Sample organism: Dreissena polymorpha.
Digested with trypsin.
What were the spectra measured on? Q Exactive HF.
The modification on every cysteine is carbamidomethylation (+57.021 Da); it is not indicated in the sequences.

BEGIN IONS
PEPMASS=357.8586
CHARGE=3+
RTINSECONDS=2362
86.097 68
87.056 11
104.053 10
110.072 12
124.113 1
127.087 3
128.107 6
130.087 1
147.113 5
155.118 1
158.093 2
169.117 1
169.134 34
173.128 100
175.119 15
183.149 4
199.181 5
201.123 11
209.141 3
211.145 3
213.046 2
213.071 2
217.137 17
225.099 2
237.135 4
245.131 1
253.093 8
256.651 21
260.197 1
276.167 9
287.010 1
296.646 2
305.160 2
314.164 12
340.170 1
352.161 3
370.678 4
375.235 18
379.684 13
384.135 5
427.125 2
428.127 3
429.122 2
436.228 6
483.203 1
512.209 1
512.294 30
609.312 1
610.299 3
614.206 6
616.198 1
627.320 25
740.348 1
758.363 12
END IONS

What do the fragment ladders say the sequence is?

In neutral form, the 3+ precursor at m/z 357.8586 has a mass of 1070.554 Da.

Starting from water plus a proton (19.018), the y series reads from the C-terminus:
y1 175.119: +156.101 = R
y2 276.167: +101.048 = T
y3 375.235: +99.068 = V
y4 512.294: +137.059 = H
y5 627.320: +115.026 = D
y6 758.363: +131.043 = M
MH+ minus the last y ion: 313.20 = a gap, left open

Partial sequence: [313.20 Da]MDHVTR.

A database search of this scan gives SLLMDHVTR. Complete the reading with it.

The gap of 313.20 is SLL, calculated 313.200.
Peptide mass: 1070.554 Da (calculated).

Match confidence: high
Marked peaks:
- 175.119: y(1)
- 276.167: y(2)
- 375.235: y(3)
- 512.294: y(4)
- 256.651: y(4)^2+
- 627.320: y(5)
- 314.164: y(5)^2+
- 758.363: y(6)
- 379.684: y(6)^2+
- 436.228: y(7)^2+
- 201.123: b(2)
- 158.093: y(1)-17
- 609.312: y(5)-18
- 610.299: y(5)-17
- 305.160: y(5)-18^2+
- 740.348: y(6)-18
- 370.678: y(6)-18^2+
- 173.128: a(2)
- 209.141: int(HV-28)
- 217.137: int(LM-28)
- 225.099: int(DH-28)
- 237.135: int(HV)
- 245.131: int(LM)
- 253.093: int(DH)
- 352.161: int(DHV)
- 384.135: int(MDH)
- 483.203: int(MDHV)
- 86.097: imm L/I
- 104.053: imm M
- 110.072: imm H